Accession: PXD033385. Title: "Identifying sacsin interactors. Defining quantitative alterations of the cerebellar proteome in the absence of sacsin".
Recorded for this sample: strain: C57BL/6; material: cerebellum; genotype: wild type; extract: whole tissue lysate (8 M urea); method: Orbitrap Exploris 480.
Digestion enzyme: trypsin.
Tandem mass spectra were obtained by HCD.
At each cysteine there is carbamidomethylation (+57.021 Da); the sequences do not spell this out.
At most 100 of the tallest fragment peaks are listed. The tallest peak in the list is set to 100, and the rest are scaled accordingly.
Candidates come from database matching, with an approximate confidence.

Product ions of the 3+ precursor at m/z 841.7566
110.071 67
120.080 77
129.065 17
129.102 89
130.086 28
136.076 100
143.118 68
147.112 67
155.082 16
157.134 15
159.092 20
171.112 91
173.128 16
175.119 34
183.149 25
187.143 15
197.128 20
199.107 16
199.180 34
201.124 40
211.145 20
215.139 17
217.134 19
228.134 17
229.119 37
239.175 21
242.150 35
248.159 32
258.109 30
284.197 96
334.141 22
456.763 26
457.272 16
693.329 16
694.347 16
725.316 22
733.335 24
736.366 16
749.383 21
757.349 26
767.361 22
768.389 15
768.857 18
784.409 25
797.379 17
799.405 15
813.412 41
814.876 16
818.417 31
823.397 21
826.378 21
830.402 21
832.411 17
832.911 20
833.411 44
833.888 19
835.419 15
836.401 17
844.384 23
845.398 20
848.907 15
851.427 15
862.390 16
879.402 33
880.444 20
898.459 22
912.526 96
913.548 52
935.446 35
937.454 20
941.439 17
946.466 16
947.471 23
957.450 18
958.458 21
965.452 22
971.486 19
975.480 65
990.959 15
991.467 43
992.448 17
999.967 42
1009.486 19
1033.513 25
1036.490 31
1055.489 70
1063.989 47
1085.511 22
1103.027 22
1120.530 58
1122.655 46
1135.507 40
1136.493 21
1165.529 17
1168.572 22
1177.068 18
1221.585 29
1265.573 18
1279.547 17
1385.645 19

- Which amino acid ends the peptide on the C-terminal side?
  That is lysine (K).

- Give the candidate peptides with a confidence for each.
  AVIIQELENQHLCPEQMLETK [almost certain]

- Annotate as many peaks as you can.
  H immonium: 110.071
y1-H2O: 129.102
y1-NH3: 130.086
a2: 143.118
y1: 147.112
b2: 171.112
y2: 248.159
b3: 284.197
y11^2: 693.329
y6: 749.383
y12^2: 757.349
y15^2: 935.446
y8-NH3: 958.458
y8: 975.480
y16-H2O^2: 990.959
y16^2: 999.967
y17-NH3^2: 1055.489
y17^2: 1063.989
y18^2: 1120.530
y9: 1135.507
y19-NH3^2: 1168.572
y19^2: 1177.068
y11: 1385.645

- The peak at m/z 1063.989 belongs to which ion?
  mz=1063.989; ion=y17^2; description=the last 17 residues (QELENQHLCPEQMLETK), charge 2+

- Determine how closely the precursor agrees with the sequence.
  By calculation the m/z is 841.7576, which means an error of -1.2 ppm.